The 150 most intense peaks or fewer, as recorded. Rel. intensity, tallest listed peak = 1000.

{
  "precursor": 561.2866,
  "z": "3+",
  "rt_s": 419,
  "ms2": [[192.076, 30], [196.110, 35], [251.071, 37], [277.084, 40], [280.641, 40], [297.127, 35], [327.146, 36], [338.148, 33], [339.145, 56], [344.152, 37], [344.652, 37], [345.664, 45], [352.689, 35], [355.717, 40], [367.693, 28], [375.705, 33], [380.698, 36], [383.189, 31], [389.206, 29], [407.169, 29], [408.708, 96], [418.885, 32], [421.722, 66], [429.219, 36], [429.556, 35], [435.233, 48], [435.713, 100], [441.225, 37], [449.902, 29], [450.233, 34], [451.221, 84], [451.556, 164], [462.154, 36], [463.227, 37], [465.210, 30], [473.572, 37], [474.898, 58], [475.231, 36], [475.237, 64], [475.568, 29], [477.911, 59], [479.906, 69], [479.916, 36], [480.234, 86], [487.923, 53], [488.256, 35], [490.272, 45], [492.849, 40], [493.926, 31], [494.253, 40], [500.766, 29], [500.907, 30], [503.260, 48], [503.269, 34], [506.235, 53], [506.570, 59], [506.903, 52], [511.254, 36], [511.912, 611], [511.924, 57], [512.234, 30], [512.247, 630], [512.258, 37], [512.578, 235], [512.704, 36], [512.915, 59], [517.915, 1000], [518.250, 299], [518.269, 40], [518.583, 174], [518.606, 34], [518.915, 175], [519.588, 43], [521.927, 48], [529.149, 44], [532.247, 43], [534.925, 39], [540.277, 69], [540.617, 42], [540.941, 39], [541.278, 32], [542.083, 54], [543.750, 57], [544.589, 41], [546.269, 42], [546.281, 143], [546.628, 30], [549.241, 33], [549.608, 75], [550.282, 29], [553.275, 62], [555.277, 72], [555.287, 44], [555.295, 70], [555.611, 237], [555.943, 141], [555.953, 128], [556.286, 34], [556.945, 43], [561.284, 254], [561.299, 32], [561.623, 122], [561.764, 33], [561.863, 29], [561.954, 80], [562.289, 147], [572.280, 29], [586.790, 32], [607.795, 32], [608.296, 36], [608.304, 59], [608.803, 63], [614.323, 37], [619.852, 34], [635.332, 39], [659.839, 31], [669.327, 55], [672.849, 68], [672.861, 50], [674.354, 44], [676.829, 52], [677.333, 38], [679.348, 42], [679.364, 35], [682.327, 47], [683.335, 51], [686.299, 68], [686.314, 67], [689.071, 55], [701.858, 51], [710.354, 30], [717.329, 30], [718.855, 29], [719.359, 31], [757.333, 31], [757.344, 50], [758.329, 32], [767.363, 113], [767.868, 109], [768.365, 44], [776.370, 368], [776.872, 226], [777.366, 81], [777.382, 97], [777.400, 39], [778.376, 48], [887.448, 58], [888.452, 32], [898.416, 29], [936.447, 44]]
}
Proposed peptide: EAHKSEIAHRYNDL-(-0.98)
Posterior probability: 0.99
Chemical formula: C72H112N24O23 | Monoisotopic mass: 1680.8332 Da | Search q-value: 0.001 | Protein's organism: Mus musculus | Residues whose order the peaks leave open: A2-H3, R10-N12
Fragment ions: 679.35 is y5, 408.71 is y6++, 887.45 is y7, 500.77 is y8++, 608.80 is y10++, 672.85 is y11++, 518.27 is y13+++, 338.15 is b3, 553.28 is b5, 682.33 is b6, 718.86 is b12++, 776.37 is b13++, 435.71 is y7-NH3++, 777.40 is b7-H2O, 710.35 is b12-NH3++, 767.36 is b13-H2O++, 555.28 is precursor-H2O+++, 555.61 is precursor-NH3+++, 561.28 is precursor+++, 518.61 is y13+++ iso1, 555.94 is precursor-NH3+++ iso1, 561.62 is precursor+++ iso1, 561.95 is precursor+++ iso2, 562.29 is precursor+++ iso3, 719.36 is b12++ iso1, 767.87 is b13-H2O++ iso1, 768.37 is b13-H2O++ iso2, 776.87 is b13++ iso1, 888.45 is y7 iso1

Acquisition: The sample is from Mus musculus. Measurement was carried out with no protease digestion. The instrument was timsTOF HT.